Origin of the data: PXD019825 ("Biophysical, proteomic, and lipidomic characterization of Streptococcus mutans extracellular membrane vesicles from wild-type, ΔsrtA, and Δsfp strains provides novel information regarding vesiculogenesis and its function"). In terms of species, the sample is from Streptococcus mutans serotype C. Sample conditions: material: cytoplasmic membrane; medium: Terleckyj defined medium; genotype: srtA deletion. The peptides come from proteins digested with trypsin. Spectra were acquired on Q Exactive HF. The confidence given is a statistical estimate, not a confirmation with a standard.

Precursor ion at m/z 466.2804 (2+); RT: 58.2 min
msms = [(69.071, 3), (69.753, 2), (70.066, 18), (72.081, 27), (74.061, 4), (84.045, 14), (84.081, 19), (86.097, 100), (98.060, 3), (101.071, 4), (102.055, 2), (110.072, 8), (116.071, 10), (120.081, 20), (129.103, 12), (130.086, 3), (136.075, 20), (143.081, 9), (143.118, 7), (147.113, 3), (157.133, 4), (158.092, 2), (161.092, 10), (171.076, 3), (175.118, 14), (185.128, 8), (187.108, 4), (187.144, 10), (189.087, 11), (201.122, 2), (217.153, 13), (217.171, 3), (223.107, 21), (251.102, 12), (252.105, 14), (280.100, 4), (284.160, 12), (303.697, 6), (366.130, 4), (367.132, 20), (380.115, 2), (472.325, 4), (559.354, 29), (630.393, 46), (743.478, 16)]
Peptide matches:
  STIASLLAR - very strong, 99%
Chemical formula: C40H74N12O13
Monoisotopic mass: 930.5498 Da
Precursor mass error: -3.8 ppm
Explained intensity: 47%
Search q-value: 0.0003
Precursor neutral mass: 930.546 Da
Explained peaks: 74.061 [T immonium], 86.097 [L/I immonium], 157.133 [int(IA-CO)], 158.092 [y1-NH3], 161.092 [a2], 171.076 [b2-H2O], 175.118 [y1], 185.128 [int(IA)], 189.087 [b2], 201.122 [int(SL)], 284.160 [b3-H2O], 472.325 [y4], 559.354 [y5], 630.393 [y6], 743.478 [y7]